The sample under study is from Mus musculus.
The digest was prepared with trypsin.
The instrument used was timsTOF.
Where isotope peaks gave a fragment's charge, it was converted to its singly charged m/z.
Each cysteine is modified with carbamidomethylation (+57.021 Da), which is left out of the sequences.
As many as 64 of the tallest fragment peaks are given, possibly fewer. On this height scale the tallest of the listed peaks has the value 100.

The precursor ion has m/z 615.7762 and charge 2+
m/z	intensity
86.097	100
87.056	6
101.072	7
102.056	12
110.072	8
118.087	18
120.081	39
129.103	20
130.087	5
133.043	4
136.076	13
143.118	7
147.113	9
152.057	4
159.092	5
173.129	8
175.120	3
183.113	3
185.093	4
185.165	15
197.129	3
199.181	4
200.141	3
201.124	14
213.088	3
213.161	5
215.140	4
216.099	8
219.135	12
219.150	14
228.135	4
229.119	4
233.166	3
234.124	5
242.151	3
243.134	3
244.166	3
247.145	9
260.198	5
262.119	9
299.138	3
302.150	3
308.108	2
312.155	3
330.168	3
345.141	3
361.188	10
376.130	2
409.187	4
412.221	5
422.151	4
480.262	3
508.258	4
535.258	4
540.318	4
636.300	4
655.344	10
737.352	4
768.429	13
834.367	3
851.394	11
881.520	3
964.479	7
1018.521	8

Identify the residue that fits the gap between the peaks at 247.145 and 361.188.
They sit 114.043 apart, and that matches asparagine (N) (residue mass 114.043).

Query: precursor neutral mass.
1229.538 Da, from (m/z − 1.00728) × 2.

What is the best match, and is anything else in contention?
#1 VFNFCSQETV 0.99

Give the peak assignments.
imm(N) (87.056) | imm(Q) (101.072) | imm(E) (102.056) | y1+ (118.087) | imm(F) (120.081) | imm(C(cam)) (133.043) | y2-H2O+ (201.124) | y2+ (219.135) | a2+ (219.150) | b2+ (247.145) | y3-H2O+ (330.168) | SQE internal (345.141) | b3+ (361.188) | CSQ internal (376.130) | FNF internal (409.187) | NFC internal (422.151) | a4+ (480.262) | b4+ (508.258)

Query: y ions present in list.
y1 and y2.